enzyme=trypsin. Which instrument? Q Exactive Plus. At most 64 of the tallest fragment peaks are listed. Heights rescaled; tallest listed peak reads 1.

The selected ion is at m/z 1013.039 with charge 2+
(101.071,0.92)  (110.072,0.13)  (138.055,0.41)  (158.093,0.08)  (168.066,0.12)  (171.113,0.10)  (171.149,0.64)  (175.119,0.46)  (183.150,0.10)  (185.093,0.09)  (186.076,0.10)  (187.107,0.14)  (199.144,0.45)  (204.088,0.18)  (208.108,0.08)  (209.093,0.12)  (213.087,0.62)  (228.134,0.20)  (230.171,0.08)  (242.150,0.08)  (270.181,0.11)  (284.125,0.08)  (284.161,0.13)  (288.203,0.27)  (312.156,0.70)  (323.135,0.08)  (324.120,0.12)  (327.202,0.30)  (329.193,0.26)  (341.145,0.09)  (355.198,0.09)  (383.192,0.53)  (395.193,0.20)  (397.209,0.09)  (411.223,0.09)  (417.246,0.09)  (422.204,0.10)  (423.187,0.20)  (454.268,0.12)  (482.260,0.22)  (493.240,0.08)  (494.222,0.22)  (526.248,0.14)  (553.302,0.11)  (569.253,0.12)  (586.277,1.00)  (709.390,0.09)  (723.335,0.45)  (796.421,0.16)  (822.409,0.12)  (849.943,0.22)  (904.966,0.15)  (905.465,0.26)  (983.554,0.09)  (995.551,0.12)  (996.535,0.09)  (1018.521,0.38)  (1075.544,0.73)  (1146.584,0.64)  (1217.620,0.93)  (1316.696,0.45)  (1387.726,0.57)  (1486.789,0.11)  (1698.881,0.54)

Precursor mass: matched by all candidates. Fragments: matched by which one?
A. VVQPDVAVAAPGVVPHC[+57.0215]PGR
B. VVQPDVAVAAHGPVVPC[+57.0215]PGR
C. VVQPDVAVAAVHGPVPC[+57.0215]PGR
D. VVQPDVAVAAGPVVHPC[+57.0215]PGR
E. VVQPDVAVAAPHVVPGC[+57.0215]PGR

Best fit: D

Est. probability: 0.99
Ions assigned:
175.119: y1
329.193: y3
586.277: y5
723.335: y6
822.409: y7
1018.521: y9
1075.544: y10
1146.584: y11
1217.620: y12
1316.696: y13
1387.726: y14
1486.789: y15
1698.881: y17
849.943: y17^2
199.144: b2
327.202: b3
709.390: b7
158.093: y1-NH3
569.253: y5-NH3
904.966: y18-H2O^2
905.465: y18-NH3^2
171.149: a2
171.113: int. VA
185.093: int. PD-CO
213.087: int. PD
228.134: int. VQ
242.150: int. AVA
270.181: int. VAV
312.156: int. PDV
341.145: int. QPD
383.192: int. PDVA
482.260: int. PDVAV
494.222: int. VHPC[+57.0215]
553.302: int. PDVAVA
101.071: imm. Q
110.072: imm. H